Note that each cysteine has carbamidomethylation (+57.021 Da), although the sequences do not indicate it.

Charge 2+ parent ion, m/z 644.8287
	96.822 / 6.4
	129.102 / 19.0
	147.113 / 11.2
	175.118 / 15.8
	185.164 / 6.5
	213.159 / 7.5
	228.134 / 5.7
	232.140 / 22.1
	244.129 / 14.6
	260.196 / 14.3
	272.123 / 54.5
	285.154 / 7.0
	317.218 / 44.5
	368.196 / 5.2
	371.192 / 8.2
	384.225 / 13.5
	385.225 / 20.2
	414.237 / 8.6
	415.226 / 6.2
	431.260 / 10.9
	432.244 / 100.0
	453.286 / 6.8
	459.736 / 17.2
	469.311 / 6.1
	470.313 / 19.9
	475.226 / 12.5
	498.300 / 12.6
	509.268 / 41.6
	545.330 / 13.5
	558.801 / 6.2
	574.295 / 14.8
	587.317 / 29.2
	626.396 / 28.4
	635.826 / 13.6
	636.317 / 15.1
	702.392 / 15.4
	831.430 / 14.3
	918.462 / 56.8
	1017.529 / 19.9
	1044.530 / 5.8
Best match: DGVVSEKVNEGR [99%]
Chemical formula: C52H89N17O21 | Theoretical neutral mass: 1287.6419 Da | Mass error: +0.7 ppm
Fragment annotation: 918.46 is y8, 272.12 is b3, 509.27 is y9²⁺, 587.32 is y11²⁺, 232.14 is y2, 1017.53 is y9, 459.74 is y8²⁺, 175.12 is y1, 702.39 is y6, 636.32 is prec-NH3²⁺, 574.30 is y5, 244.13 is a3, 831.43 is y7, 635.83 is prec-H2O²⁺, 475.23 is y4, 371.19 is b4, 558.80 is y10²⁺

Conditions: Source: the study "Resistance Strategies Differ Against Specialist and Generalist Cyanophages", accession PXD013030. Sample details: organism: Synechococcus; treatment: cyanophage infection. Cleavage enzyme: trypsin. These are HCD spectra acquired on Q Exactive.